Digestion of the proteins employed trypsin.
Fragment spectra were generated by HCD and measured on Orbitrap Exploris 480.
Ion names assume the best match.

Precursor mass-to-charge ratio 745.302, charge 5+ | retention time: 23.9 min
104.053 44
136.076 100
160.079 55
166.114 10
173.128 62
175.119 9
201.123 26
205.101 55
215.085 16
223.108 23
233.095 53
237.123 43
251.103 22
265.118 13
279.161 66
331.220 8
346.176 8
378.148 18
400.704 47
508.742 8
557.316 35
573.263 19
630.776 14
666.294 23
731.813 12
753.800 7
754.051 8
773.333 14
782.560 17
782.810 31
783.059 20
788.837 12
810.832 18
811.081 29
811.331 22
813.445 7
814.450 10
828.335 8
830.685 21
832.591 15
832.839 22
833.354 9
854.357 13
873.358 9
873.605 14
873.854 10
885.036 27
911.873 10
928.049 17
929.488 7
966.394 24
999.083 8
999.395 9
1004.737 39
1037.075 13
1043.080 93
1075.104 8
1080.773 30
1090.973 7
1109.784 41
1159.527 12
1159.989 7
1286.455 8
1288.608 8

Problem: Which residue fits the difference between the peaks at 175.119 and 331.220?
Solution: The step is 156.101; arginine (R) has residue mass 156.101 and matches it.

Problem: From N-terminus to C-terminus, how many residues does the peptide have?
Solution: Peptide length = 32 residues.

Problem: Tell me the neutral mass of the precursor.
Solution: Neutral mass = 5 × (m/z − 1.00728) = 3721.474 Da.

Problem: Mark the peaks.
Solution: immonium M 104.05 | immonium Y 136.08 | y2^2 166.11 | internal-SL-CO 173.13 | y1 175.12 | internal-SL 201.12 | a2 205.10 | b2-H2O 215.09 | internal-YS-CO 223.11 | b2 233.10 | internal-TY-CO 237.12 | internal-YS 251.10 | internal-TY 265.12 | y4^2 279.16 | y2 331.22 | b3-H2O 378.15 | y7^2 400.70 | y9^2 508.74 | y4 557.32 | y10^2 573.26 | y11^2 630.78 | y12^2 666.29 | y13^2 731.81 | y20^3 773.33 | y14^2 788.84 | y22^3 830.69 | y15^2 854.36 | y23^3 885.04 | y16^2 911.87 | y24^3 928.05 | y25^3 966.39 | b17-H2O^2 999.40 | y26^3 1004.74 | y27^3 1043.08 | y28^3 1080.77 | y19^2 1090.97 | y29^3 1109.78

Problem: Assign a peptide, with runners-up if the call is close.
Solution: MTYSLDDDEYGDHTEKDMNMADETDGADPERR
Probability correct: 0.99

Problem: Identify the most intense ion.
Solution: m/z 136.076 corresponds to immonium Y, i.e. the immonium ion of tyrosine.

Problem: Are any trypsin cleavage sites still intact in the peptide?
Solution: After K16 and R31; 2 in total.